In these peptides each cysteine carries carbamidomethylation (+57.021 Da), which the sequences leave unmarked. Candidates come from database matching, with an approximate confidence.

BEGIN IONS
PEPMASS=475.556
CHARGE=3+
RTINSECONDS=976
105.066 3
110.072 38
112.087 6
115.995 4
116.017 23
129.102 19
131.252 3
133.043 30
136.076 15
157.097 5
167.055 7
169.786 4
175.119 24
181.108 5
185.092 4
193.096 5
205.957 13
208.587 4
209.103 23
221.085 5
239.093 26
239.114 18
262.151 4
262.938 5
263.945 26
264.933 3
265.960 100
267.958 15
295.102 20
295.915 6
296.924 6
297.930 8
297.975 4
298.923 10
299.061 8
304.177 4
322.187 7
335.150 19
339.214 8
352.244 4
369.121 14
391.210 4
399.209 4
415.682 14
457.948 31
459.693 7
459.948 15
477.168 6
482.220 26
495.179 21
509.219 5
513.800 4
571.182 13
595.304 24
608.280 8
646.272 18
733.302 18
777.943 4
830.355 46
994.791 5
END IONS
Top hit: HALCLPSSCHSR 0.99
Calculated mass: 1423.6449 Da
Share of listed intensity explained: 35%
Bond coverage: 9 of 11
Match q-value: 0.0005
From protein: Keratin-associated protein 29-1 (KRTAP29-1, A8MX34)
Residues: 30-41
Organism: Homo sapiens
Observed mass: 1423.646 Da
Stretches of unproven order: H1-A2, S8-C9
Fragment matches: y1 = 175.12; y2 = 262.15; y3 = 399.21; y5 = 646.27; y6 = 733.30; y7 = 830.36; y7²⁺ = 415.68; b2 = 209.10; b3 = 322.19; b4 = 482.22; b5 = 595.30; b3-H2O = 304.18; a2 = 181.11; imm H = 110.07; imm R-NH3 = 112.09; imm C(cam) = 133.04

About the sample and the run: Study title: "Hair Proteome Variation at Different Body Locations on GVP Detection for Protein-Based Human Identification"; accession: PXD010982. Taxon: Homo sapiens. Sample conditions: material: hair. The protein sample was treated with trypsin for digestion. How were the spectra acquired? On Q Exactive, using HCD.